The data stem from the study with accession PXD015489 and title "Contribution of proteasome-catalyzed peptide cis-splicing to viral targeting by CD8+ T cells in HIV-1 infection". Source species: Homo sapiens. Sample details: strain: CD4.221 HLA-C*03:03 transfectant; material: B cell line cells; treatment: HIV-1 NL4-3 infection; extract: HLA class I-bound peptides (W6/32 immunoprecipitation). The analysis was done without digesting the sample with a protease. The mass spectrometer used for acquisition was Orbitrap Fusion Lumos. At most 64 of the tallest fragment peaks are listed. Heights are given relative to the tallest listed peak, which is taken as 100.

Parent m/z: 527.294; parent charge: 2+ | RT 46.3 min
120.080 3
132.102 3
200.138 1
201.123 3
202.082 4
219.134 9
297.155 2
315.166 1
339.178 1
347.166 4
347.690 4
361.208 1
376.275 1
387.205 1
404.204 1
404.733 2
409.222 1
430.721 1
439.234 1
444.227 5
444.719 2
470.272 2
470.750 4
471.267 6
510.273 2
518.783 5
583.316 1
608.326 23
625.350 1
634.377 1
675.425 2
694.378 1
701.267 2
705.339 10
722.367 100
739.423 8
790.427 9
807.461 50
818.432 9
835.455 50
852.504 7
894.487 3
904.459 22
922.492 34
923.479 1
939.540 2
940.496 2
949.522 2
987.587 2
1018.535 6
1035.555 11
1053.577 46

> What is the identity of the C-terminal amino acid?
Leucine or isoleucine (L/I).

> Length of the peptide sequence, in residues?
Residue count: 9.

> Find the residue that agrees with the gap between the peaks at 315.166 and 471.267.
The difference is 156.101, which corresponds to arginine (R), residue mass 156.101.

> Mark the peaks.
{"y1+ +L": 132.102, "y2+ +S": 219.134, "y5+ +HNL": 583.316, "y6+ +R": 739.423, "y7+ +I": 852.504, "y8+ +S": 939.540, "y8++": 470.272, "b2+ +NS": 202.082, "b3+ +I": 315.166, "b4+ +R": 471.267, "b5+ +H": 608.326, "b6+ +N": 722.367, "b7+ +L": 835.455, "b8+ +S": 922.492, "y2-H2O+": 201.123, "y6-H2O++": 361.208, "b3-H2O+": 297.155, "b6-NH3+": 705.339, "b7-NH3+": 818.432, "b7-H2O++": 409.222, "a6+": 694.378, "a7+": 807.461, "a8+": 894.487, "precursor-NH3++": 518.783, "precursor+": 1053.577}

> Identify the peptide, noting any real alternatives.
NSIRHNLSL
ID confidence: 99%

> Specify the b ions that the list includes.
b2, b3, b4, b5, b6, b7 and b8.

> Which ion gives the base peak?
For m/z 722.367, the assignment is b6+: the first 6 residues (NSIRHN), charge 1+.